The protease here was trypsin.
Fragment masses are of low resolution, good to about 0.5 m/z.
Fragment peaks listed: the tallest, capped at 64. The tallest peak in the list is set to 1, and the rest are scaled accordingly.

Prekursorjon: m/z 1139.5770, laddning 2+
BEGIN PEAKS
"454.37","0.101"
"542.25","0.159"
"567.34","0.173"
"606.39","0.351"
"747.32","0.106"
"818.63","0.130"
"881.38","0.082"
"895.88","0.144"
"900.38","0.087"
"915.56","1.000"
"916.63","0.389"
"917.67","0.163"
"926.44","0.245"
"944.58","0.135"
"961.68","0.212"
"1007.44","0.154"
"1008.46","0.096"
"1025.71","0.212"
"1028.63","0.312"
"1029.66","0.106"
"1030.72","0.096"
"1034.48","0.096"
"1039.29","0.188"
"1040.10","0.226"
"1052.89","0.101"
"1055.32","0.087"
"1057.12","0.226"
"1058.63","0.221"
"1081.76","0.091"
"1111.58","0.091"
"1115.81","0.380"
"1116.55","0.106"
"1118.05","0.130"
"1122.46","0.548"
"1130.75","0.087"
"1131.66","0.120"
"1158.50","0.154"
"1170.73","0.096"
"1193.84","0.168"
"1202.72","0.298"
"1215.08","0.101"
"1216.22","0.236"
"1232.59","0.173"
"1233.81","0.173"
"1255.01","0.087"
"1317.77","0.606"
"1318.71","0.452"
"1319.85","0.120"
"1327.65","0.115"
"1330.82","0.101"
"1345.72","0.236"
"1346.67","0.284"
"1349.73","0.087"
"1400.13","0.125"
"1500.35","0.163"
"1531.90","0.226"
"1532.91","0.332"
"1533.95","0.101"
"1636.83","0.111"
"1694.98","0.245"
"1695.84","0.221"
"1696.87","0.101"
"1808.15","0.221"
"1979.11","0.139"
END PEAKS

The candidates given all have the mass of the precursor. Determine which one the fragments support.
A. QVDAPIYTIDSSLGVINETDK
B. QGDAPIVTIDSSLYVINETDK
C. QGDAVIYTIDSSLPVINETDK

Answer: C

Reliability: very strong
Explained peaks: 915.56 -> y8+ | 1317.77 -> y12+ | 1318.71 -> y12+ iso1 | 916.63 -> y8+ iso1 | 1115.81 -> y10+ | 606.39 -> y5+ | 1028.63 -> y9+ | 1202.72 -> y11+ | 1346.67 -> b13-NH3+ | 1694.98 -> y15+ | 1345.72 -> b13-H2O+ | 1531.90 -> y14+ | 1058.63 -> b10-H2O+ | 1695.84 -> y15+ iso1 | 1808.15 -> y16+ | 961.68 -> b9+ | 567.34 -> b6-NH3+ | 1232.59 -> b12-H2O+ | 944.58 -> b9-NH3+ | 818.63 -> y7+ | 1029.66 -> y9+ iso1 | 454.37 -> b5-NH3+ | 1130.75 -> precursor-H2O++